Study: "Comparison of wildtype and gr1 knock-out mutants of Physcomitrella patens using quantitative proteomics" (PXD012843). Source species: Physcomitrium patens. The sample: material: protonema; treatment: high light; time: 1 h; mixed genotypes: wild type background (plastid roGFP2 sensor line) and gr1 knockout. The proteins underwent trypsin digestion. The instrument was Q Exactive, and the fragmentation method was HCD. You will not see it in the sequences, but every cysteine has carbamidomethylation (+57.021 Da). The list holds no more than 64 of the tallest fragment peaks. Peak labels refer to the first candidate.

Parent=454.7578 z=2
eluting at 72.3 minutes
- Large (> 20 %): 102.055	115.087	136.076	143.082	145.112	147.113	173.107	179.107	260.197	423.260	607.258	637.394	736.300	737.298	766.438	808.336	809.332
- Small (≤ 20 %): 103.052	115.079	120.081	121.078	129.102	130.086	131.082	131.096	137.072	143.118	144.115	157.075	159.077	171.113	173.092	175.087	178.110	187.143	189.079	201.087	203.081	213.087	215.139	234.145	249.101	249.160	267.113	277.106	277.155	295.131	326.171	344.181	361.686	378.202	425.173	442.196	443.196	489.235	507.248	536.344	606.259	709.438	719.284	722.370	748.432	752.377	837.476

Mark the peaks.
| m/z | ion |
|---|---|
| 147.11 | y1 +K |
| 260.20 | y2 +I |
| 423.26 | y3 +Y |
| 536.34 | y4 +I |
| 637.39 | y5 +T |
| 766.44 | y6 +E |
| 837.48 | y7 +A |
| 143.08 | b2 +AA |
| 129.10 | y1-H2O |
| 130.09 | y1-NH3 |
| 748.43 | y6-H2O |
| 115.09 | a2 |
| 326.17 | internal-ETI-H2O |
| 344.18 | internal-ETI |
| 378.20 | internal-TIY |
| 507.25 | internal-ETIY |
| 102.06 | imm E |
| 136.08 | imm Y |

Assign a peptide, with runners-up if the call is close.
AAETIYIK (very high)

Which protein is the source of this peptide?
Uncharacterized protein (LOC112285911, A9S9Q5), residues 41 to 48.